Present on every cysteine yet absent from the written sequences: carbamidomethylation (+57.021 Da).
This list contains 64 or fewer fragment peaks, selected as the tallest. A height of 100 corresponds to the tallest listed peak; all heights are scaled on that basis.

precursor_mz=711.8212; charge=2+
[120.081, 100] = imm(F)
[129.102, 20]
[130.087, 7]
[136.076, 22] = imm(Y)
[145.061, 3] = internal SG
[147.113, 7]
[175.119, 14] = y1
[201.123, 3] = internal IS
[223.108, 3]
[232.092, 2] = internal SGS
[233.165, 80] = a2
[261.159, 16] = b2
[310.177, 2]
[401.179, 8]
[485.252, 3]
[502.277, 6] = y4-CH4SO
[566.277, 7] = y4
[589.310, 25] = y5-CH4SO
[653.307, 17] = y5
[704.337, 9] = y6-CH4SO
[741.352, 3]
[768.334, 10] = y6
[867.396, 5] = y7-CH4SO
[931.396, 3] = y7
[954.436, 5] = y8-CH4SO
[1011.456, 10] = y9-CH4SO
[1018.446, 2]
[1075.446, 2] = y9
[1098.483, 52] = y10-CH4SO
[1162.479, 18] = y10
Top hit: FISGSYDSPM(ox)FR (secure, 99%)
PTMs: oxidation on M10; Formula: C64H91N15O20S; Precursor error: -0.5 ppm; Cleavages seen: 7 of 11; Protein match: Heat shock protein (LMXM_32_2390, E9B478); Residues: 236-247; Neutral mass: 1421.628 Da; Residues the ladder does not order: F1-I2, G4-S5, P9-F11

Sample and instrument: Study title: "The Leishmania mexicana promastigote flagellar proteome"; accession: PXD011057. Source species: Leishmania mexicana MHOM/GT/2001/U1103. Calcium shock and shearing, sucrose gradient centrifugation, 1% octylglucoside soluble/insoluble split; SDS-PAGE lanes cut into eight gel slices, TCEP/iodoacetamide, PNGase F deglycosylation, trypsin digestion, C18 desalting; Ultimate 3000 RSLCnano coupled to Q Exactive Orbitrap. The sample: run type: fraction series; time: promastigote stage; material: deflagellated cell bodies; extract: detergent-soluble (1% octylglucoside supernatant); fraction: gel slice 3. Digestion: trypsin. Acquisition instrument: Q Exactive.